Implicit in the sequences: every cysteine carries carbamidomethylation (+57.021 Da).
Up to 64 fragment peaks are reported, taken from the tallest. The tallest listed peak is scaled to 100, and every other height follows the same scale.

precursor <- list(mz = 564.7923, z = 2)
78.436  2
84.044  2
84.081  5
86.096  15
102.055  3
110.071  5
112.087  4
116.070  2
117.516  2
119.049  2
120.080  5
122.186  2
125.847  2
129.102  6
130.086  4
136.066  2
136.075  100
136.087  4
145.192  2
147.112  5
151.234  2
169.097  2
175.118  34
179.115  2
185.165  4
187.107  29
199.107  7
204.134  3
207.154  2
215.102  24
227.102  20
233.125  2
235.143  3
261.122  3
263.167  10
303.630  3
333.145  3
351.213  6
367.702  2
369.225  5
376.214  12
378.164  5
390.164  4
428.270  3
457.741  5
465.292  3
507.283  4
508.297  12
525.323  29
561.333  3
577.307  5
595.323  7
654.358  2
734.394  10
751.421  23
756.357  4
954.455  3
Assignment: DVYPEPPRR [very strong]
PTMs: none
Elemental formula: C50H77N15O15
Theoretical neutral mass: 1127.5724 Da
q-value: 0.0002
Source protein: NADH dehydrogenase [ubiquinone] 1 beta subcomplex subunit 10 (NDUFB10, O96000)
Residues: 8-16
Species: Homo sapiens
Peak annotations:
84.044 → Imm-E-18
102.055 → Imm-E
112.087 → Imm-R-17
136.075 → Imm-Y
175.118 → y1
187.107 → a2
199.107 → int(PE-28)
215.102 → b2
227.102 → int(PE)
261.122 → int(YP)
263.167 → y4^2+
351.213 → int(PPR)
367.702 → y6-17^2+
376.214 → y6^2+
378.164 → b3
390.164 → int(YPE)
428.270 → y3
457.741 → y7^2+
507.283 → y8^2+
508.297 → y4-17
525.323 → y4
577.307 → int(PEPPR)
654.358 → y5
734.394 → y6-17
751.421 → y6
954.455 → b8

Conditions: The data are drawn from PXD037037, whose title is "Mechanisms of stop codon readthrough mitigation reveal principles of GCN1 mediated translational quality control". Species in the dataset: Caenorhabditis elegans and Homo sapiens. Digestion was done with trypsin. Fragmentation by HCD; spectra measured on Q Exactive HF.